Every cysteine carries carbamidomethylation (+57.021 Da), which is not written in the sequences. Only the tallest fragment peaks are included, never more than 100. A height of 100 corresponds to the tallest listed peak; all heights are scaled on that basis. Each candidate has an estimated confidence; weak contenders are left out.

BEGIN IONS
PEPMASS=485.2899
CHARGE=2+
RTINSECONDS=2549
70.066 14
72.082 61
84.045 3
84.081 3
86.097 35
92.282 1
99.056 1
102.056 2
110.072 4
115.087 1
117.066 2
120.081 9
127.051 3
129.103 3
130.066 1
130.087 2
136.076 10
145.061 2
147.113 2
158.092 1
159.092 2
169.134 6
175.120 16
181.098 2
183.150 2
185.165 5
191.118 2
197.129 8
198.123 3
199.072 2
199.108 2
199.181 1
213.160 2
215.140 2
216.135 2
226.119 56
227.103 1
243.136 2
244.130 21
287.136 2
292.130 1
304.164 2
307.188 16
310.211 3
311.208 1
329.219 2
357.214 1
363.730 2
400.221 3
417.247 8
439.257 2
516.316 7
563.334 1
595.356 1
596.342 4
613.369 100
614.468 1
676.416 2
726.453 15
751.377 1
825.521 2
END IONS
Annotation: Imm-P (70.066), Imm-V (72.082), Imm-E-H2O (84.045), Imm-L/I (86.097), Imm-E (102.056), a2 (117.066), b2-H2O (127.051), b2 (145.061), y1-NH3 (158.092), internal PV-CO (169.134), y1 (175.120), internal VL-CO (185.165), internal PV (197.129), internal VL (213.160), internal LE-CO (215.140), a3 (216.135), b3-H2O (226.119), internal LE (243.136), b3 (244.130), y2-NH3 (287.136), y2 (304.164), y5^2 (307.188), internal VLP (310.211), a4 (329.219), b4 (357.214), y6^2 (363.730), y3-NH3 (400.221), y3 (417.247), internal PVLE (439.257), y4 (516.316), y5-H2O (595.356), y5-NH3 (596.342), y5 (613.369), y6 (726.453), y7 (825.521)
Possible identities:
#1 GSVLPVLER | 99%
Formula: C43H76N12O13; Monoisotopic mass: 968.5655 Da; Explained intensity: 87%; Bond coverage: 7 of 8

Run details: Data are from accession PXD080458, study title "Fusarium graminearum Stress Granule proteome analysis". The sample under study is from Fusarium graminearum. Conditions of this sample: extract: stress granule-enriched fraction. Cleaved with trypsin. MS/MS acquired on Q Exactive.